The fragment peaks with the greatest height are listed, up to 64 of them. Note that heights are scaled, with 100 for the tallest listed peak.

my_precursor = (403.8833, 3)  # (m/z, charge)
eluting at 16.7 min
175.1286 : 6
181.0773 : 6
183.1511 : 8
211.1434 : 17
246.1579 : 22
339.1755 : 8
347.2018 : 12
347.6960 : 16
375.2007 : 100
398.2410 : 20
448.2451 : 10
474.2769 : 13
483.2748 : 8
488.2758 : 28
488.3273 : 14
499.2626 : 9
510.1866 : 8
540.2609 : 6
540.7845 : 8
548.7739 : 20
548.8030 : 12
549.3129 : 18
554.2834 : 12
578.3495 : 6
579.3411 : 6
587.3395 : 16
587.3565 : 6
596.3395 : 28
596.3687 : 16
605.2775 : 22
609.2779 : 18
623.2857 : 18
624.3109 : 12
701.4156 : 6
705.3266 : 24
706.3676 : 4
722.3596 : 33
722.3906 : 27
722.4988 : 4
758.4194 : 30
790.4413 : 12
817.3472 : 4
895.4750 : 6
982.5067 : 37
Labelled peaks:
mz,ion
246.1579,y(2) +AR
375.2007,y(3) +E
488.2758,y(4) +I
587.3565,y(5) +V
701.4156,y(6) +N
758.4194,y(7) +G
895.4750,y(8) +H
448.2451,y(8)^2
982.5067,y(9) +S
548.7739,y(10)^2 +N
623.2857,b(6)
722.3596,b(7) +V
540.2609,y(10)-17^2
605.2775,b(6)-18
705.3266,b(7)-17
Best hit: LNSHGNVIEAR (high)
Molecular formula: C50H84N18O17
Calculated monoisotopic mass: 1208.6262 Da
Mass error: +1.6 ppm
Backbone bonds with an ion: 9 of 10
Stretches of unproven order: A10-R11

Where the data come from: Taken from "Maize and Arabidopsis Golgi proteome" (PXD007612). Species listed for the study: Arabidopsis thaliana and Zea mays. Peptides were produced with trypsin as the protease. Source instrument: TripleTOF 5600.